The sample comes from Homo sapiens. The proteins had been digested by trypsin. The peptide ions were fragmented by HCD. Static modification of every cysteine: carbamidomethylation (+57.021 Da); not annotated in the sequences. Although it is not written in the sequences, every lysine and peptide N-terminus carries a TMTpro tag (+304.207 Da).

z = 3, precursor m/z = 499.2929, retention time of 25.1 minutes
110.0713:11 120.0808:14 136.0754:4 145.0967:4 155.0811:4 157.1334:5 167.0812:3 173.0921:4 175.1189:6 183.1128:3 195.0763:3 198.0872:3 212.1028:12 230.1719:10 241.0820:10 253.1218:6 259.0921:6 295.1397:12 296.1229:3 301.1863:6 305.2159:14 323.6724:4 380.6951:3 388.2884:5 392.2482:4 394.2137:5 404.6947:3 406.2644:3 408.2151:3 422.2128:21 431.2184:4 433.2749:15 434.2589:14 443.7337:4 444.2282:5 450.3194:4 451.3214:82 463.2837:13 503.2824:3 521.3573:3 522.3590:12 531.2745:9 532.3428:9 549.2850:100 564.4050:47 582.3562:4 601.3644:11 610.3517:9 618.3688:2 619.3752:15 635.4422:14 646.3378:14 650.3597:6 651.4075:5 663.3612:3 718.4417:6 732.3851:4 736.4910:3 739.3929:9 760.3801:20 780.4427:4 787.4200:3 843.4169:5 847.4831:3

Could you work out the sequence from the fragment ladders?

The precursor at m/z 499.2929, charge 3+, has a neutral mass of 1494.857 Da.

The y series goes from the C-terminus, and its starting value is water plus a proton (19.018):
y1 451.3214: +432.3036 = K(+304.21)
y2 564.4050: +113.0836 = L/I
y3 635.4422: +71.0372 = A
y4 736.4910: +101.0488 = T
From the final y ion to the full peptide (MH+): 759.37 = a stretch of undetermined residues

Here is the b series, read from the N-terminus and starting from a proton (1.007):
b1 434.2589: +433.2516 = E with the terminal +304.21
b2 549.2850: +115.0261 = D
b3 646.3378: +97.0528 = P
b4 760.3801: +114.0423 = N

Record: peptide EDPNTALK, matched; mass 1494.854 Da, calculated. The mass differences alone cannot distinguish L from I.

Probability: 99%
Peak assignments:
- 145.10: internal-TA-CO
- 155.08: internal-TA-H2O
- 173.09: internal-TA
- 212.10: internal-PN
- 305.22: tag ion
- 406.26: a1
- 434.26: b1
- 451.32: y1
- 531.27: b2-H2O
- 549.29: b2
- 564.41: y2
- 635.44: y3
- 646.34: b3
- 732.39: a4
- 736.49: y4
- 760.38: b4
- 843.42: b5-H2O